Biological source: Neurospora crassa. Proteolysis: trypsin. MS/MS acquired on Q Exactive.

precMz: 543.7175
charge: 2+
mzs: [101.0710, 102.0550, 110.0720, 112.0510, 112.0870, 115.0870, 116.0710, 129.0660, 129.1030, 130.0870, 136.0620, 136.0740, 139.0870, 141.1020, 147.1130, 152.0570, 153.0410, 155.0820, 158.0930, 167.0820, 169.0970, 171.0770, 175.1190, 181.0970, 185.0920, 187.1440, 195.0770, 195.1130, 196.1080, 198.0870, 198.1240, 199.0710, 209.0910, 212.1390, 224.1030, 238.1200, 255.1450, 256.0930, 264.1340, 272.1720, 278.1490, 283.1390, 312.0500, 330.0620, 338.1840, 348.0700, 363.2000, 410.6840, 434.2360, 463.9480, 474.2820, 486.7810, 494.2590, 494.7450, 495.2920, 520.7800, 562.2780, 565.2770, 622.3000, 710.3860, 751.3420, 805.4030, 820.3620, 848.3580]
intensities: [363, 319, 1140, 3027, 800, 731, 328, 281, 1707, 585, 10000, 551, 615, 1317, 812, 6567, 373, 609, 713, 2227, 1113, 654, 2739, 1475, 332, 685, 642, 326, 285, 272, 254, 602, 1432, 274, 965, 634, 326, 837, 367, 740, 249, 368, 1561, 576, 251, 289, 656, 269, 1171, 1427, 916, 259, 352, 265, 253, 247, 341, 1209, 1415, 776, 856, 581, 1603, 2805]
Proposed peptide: APS(ph)EGMASTR 99%
PTMs: phosphorylation on S3; Molecular formula: C39H68N13O19PS; Calculated mass: 1085.4213 Da; Share of listed intensity explained: 23%; Backbone bonds with an ion: 7 of 9; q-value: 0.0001; Taxon: Neurospora crassa; Stretches of unproven order: A1-P2, S8-T9
Peaks accounted for: Imm-E (102.0550), Imm-R-NH3 (112.0870), a2 (141.1020), y1-NH3 (158.0930), b2 (169.0970), y1 (175.1190), b3-H3PO4 (238.1200), y5++ (283.1390), y3 (363.2000), y8-H3PO4++ (410.6840), y4 (434.2360), y5 (565.2770), y6 (622.3000), y7 (751.3420), y8-H3PO4 (820.3620)